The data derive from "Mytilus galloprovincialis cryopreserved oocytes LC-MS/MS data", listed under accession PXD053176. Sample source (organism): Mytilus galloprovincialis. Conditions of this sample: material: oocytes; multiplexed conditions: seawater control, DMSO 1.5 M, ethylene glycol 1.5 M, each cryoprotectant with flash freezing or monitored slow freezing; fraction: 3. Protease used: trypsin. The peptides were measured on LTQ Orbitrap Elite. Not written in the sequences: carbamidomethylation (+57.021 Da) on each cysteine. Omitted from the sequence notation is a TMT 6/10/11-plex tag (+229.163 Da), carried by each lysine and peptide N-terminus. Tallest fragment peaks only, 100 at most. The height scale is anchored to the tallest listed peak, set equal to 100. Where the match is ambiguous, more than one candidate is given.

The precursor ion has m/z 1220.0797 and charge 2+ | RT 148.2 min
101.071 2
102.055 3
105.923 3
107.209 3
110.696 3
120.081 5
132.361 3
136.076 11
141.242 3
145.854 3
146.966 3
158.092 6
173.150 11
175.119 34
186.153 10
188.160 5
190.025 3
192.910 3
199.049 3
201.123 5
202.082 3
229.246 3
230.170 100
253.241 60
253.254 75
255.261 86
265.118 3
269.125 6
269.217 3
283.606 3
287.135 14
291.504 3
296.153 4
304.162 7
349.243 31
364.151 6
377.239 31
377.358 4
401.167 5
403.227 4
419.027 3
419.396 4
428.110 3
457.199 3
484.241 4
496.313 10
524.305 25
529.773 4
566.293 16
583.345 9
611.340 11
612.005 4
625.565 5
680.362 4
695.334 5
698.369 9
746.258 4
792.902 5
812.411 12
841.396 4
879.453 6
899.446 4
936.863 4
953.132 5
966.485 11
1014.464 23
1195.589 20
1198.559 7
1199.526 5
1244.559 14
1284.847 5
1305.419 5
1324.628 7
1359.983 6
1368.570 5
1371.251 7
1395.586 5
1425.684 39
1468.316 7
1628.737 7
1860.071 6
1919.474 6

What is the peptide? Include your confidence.
FFSSNSDTEQTSLAEYVER - 99%

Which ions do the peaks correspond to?
175.119 → y1
304.162 → y2
403.227 → y3
566.293 → y4
695.334 → y5
879.453 → y7
966.485 → y8
1195.589 → y10
1324.628 → y11
1425.684 → y12
377.239 → b1
524.305 → b2
611.340 → b3
698.369 → b4
812.411 → b5
899.446 → b6
1014.464 → b7
1244.559 → b9
158.092 → y1-NH3
287.135 → y2-NH3
680.362 → b4-H2O
349.243 → a1
496.313 → a2
583.345 → a3
364.151 → int AEY
101.071 → imm(Q)
102.055 → imm(E)
120.081 → imm(F)
136.076 → imm(Y)
230.170 → intact tag